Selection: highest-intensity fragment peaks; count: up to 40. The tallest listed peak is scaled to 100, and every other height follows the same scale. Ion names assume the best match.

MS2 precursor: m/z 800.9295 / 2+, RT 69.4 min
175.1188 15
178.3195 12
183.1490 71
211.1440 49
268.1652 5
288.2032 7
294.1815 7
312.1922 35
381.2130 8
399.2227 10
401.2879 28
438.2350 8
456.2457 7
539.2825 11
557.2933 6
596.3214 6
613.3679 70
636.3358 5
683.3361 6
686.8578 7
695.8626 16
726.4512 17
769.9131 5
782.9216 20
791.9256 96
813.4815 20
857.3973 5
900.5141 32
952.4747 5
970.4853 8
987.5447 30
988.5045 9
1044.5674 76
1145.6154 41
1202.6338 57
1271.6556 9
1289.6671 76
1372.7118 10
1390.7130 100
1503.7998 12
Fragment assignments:
y14: 1390.7130
precursor-H2O(2+): 791.9256
y10: 1044.5674
y13: 1289.6671
a2: 183.1490
y5: 613.3679
y12: 1202.6338
b2: 211.1440
y11: 1145.6154
b3: 312.1922
y8: 900.5141
y9: 987.5447
y3: 401.2879
y7: 813.4815
y6: 726.4512
y14(2+): 695.8626
y1: 175.1188
y15: 1503.7998
b6-H2O: 539.2825
y14-H2O: 1372.7118
b4: 399.2227
y13-H2O: 1271.6556
b11-H2O: 970.4853
b4-H2O: 381.2130
b5-H2O: 438.2350
b3-H2O: 294.1815
y14-H2O(2+): 686.8578
y2: 288.2032
b5: 456.2457
b8-H2O: 683.3361
b6: 557.2933
b10-H2O: 857.3973
y13-H2O(2+): 636.3358
Top hit: PLTSGTGSSSLPDLLR
Conf.: firm
Modified residues: none
Elemental formula: C68H117N19O25
Calculated mass: 1599.8468 Da
Precursor error: -1.5 ppm
Backbone bonds with an ion: 14 of 15

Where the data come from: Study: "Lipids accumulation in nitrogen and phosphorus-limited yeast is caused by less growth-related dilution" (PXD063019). The study covers Yarrowia lipolytica and Rhodotorula toruloides. Conditions of this sample: strain: IFO0880; material: cells; method: label-free data-dependent acquisition, Orbitrap Fusion Lumos. Proteins were subjected to digestion with trypsin. Precursor fragmentation: HCD.